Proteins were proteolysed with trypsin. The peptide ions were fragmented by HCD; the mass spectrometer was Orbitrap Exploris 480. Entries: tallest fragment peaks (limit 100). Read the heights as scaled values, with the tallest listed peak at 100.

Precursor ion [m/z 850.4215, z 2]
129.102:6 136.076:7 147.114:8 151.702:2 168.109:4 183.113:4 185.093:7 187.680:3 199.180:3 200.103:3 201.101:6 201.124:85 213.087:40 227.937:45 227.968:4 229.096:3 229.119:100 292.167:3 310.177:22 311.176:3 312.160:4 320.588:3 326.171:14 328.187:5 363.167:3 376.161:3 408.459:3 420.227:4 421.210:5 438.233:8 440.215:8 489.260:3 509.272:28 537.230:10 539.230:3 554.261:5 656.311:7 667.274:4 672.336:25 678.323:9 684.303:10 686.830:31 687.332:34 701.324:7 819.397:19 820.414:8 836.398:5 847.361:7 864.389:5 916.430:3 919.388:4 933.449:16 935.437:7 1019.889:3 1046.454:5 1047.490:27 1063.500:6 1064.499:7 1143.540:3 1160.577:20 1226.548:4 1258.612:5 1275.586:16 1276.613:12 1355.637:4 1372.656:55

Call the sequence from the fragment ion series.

The precursor, m/z 850.4215 with charge state 2+, has neutral mass 1698.828 Da.

y series, read from the C-terminus, starting from water plus a proton (19.018):
y1 147.114: +128.096 = K
y2 310.177: +163.063 = Y
y3 438.233: +128.056 = Q
y4 509.272: +71.039 = A
y5 672.336: +163.064 = Y
y6 819.397: +147.061 = F
y7 933.449: +114.052 = N
y8 1047.490: +114.041 = N
y9 1160.577: +113.087 = L/I
y11 1372.656: +212.079 = a gap that fits D + P (order open)
End of the y ladder to MH+: 327.18 = a gap that this step does not resolve

b series read N-terminus first; origin at a proton (1.007):
b2 229.119: +228.112 = a gap that fits D + L/I, or E + V, or M + P (order open)
b3 328.187: +99.068 = V

Reading, N- to C-terminus: [gap 228.112]V[gap 212.079]LNNFYAQYK (unresolved stretches are given as masses). L is written for L/I.

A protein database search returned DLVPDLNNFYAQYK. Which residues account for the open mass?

Gap 228.112 -> DL (228.111)
Gap 212.079 -> PD (212.080)
The whole peptide comes to 1698.825 Da, against 1698.828 measured.

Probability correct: 99%
Interpreted peaks:
y1	147.114
y2	310.177
y3	438.233
y4	509.272
y5	672.336
y6	819.397
y7	933.449
y8	1047.490
y9	1160.577
y11	1372.656
y11++	686.830
b2	229.119
b3	328.187
y1-H2O	129.102
y2-H2O	292.167
y3-H2O	420.227
y3-NH3	421.210
y7-NH3	916.430
y9-NH3	1143.540
y11-NH3	1355.637
y11-NH3++	678.323
a2	201.124
internal-PD-CO	185.093
internal-AQ	200.103
internal-PD	213.087
internal-PDL	326.171
internal-YAQ	363.167
internal-NNF	376.161
internal-PDLN	440.215
internal-PDLNN	554.261
internal-PDLNNF	701.324
Y immonium	136.076
y11++ iso1	687.332